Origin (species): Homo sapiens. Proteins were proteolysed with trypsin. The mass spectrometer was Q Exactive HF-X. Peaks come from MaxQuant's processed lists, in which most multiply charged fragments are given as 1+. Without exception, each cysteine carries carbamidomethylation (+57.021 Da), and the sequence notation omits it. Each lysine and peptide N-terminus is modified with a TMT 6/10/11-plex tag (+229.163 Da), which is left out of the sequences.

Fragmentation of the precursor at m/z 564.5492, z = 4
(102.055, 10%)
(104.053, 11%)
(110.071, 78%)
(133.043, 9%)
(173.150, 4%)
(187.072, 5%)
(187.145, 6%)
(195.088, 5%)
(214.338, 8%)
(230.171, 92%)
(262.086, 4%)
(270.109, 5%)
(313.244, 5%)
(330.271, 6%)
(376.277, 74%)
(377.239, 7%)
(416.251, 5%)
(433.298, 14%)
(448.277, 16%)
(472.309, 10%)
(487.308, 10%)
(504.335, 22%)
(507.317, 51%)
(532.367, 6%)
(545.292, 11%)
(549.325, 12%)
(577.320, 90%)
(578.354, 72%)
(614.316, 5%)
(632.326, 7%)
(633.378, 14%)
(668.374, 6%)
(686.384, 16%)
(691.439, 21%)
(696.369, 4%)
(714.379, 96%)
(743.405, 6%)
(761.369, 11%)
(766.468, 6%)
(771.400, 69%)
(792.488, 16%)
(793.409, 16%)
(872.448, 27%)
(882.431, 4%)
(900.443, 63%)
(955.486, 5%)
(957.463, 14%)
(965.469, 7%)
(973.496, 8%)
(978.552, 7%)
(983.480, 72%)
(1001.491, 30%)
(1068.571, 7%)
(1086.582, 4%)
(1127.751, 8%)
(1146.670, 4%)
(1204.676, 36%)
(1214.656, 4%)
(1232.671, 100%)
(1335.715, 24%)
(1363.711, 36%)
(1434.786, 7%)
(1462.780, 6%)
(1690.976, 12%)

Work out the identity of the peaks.
y1 +K	376.277
y2 +Q	504.335
y3 +E	633.378
y4 +C	793.409
b1 +W	416.251
b2 +E	545.292
b3 +S	632.326
b4 +E	761.369
b6 +NK	1232.671
b7 +M	1363.711
b8 +V	1462.780
y2-NH3	487.308
b3-H2O	614.316
b6-H2O	1214.656
a6	1204.676
a7	1335.715
a8	1434.786
E immonium	102.055
M immonium	104.053
C(cam) immonium	133.043
whole tag	230.171

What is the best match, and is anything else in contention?
WESENKMVCEQK (99%)